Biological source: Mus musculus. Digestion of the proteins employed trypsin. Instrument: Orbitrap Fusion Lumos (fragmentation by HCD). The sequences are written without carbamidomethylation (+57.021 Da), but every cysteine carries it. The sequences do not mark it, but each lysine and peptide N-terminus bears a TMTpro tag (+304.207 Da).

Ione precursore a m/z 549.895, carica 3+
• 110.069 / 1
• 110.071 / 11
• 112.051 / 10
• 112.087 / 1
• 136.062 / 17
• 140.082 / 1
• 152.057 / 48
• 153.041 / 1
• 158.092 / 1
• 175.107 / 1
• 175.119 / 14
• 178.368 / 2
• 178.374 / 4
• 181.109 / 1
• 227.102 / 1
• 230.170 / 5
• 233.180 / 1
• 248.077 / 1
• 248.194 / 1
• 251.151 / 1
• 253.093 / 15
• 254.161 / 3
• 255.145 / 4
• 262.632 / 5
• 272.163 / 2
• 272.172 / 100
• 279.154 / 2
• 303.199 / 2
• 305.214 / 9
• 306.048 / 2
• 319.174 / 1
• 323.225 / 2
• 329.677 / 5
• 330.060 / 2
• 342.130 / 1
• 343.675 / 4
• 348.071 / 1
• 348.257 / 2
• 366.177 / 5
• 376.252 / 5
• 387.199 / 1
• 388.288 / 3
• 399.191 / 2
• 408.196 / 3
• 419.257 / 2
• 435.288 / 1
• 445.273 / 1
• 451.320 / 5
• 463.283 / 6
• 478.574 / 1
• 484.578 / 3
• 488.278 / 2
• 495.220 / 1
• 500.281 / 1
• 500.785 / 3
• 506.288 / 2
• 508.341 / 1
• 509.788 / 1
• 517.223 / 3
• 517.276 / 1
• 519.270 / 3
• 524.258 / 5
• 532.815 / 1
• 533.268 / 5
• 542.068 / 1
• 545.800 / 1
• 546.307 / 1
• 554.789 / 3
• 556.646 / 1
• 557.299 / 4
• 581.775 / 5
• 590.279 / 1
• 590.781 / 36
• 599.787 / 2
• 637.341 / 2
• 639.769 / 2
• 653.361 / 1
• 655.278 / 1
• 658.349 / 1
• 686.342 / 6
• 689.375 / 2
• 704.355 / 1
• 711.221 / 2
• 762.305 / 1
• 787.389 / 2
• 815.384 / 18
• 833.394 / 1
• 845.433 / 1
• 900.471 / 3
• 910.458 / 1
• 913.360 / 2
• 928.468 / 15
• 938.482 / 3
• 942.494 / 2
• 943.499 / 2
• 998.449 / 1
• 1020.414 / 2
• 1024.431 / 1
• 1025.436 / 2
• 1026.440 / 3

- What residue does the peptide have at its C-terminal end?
  Residue: arginine (R).

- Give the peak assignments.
  175.119 is y1, 272.172 is y2, 387.199 is y3, 524.258 is y4, 262.632 is y4(2+), 637.341 is y5, 319.174 is y5(2+), 419.257 is b2, 158.092 is y1-NH3, 254.161 is y2-H2O, 255.145 is y2-NH3, 488.278 is b3-H3PO4, 655.278 is b4-H3PO4, 913.360 is b6-H3PO4, 1026.440 is b7-H3PO4, 639.769 is b9-H3PO4(2+), 366.177 is internal LHD, 495.220 is internal ELHD, 110.071 is immonium H, 112.087 is immonium R-NH3, 305.214 is tag ion

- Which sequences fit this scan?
  GGS[Phospho]S[Phospho]EELHDPR
Conf.: near certain, 99%

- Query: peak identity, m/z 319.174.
  At m/z 319.174: y5(2+), corresponding to the last 5 residues (LHDPR), charge 2+.